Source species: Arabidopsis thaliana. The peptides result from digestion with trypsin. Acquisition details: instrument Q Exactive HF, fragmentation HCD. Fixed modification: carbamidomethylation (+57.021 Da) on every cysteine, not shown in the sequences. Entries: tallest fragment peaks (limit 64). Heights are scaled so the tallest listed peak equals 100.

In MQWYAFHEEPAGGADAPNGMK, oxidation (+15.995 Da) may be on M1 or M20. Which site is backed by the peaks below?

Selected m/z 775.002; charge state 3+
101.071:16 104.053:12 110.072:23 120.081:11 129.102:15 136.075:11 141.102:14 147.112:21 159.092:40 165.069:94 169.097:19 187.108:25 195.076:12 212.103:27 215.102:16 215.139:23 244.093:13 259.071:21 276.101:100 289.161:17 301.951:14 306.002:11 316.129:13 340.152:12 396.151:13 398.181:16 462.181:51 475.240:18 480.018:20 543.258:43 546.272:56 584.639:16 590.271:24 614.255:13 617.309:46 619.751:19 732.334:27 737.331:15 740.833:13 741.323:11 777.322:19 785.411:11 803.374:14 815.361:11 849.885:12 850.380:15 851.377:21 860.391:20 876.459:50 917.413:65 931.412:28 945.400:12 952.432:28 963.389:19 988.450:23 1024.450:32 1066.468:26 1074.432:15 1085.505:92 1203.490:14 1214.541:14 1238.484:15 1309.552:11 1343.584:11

M1 accounts for b2 at 276.101, y10 at 917.413 and y12 at 1085.505, which M20 cannot do. Modified at M1: M[Oxidation]QWYAFHEEPAGGADAPNGMK.

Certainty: confident, 99%
Explained peaks: immonium Q = 101.07, immonium M = 104.05, immonium H = 110.07, immonium F = 120.08, y1-H2O = 129.10, immonium Y = 136.08, int(PA-CO) = 141.10, y1 = 147.11, immonium W = 159.09, int(PA) = 169.10, b2-CH4SO = 212.10, int(GAD) = 244.09, b2-NH3 = 259.07, b2 = 276.10, int(HEE) = 396.15, b3-CH4SO = 398.18, b3 = 462.18, y12²⁺ = 543.26, y5 = 546.27, y6 = 617.31, b9²⁺ = 619.75, y7 = 732.33, y15²⁺ = 740.83, y8 = 803.37, y17²⁺ = 849.89, y17²⁺ 13C = 850.38, y9 = 860.39, y10 = 917.41, y18²⁺ = 931.41, b7-NH3 = 963.39, y11 = 988.45, y19²⁺ = 1024.45, y12 = 1085.51, y13 = 1214.54, b9 = 1238.48, y14 = 1343.58